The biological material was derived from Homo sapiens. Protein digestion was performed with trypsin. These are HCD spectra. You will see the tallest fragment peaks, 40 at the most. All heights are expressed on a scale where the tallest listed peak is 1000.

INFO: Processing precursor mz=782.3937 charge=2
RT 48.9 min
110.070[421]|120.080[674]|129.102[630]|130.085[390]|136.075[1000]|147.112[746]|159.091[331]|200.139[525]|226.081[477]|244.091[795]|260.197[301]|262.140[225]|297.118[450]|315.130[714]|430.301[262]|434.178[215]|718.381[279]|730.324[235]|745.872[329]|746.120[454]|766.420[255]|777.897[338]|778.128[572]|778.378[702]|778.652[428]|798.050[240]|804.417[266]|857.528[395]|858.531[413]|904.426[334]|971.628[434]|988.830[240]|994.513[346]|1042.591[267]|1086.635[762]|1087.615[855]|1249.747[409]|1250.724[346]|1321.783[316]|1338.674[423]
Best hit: ENAYDLEAN[Deamidated]LAVLK, probability 80%; or ENAYDLEANLAVLK picked at isotope +1, probability 5%
The extra dalton could be deamidation or an isotope peak.
Protein match: Eukaryotic translation initiation factor 3 subunit K (EIF3K, Q9UBQ5); Taxon: Homo sapiens
Marked peaks, assuming the first: 136.075 immonium Y, 244.091 b2, 147.112 y1, 315.130 b3, 129.102 y1-H2O, 226.081 b2-H2O, 297.118 b3-H2O, 130.085 y1-NH3, 260.197 y2, 430.301 y4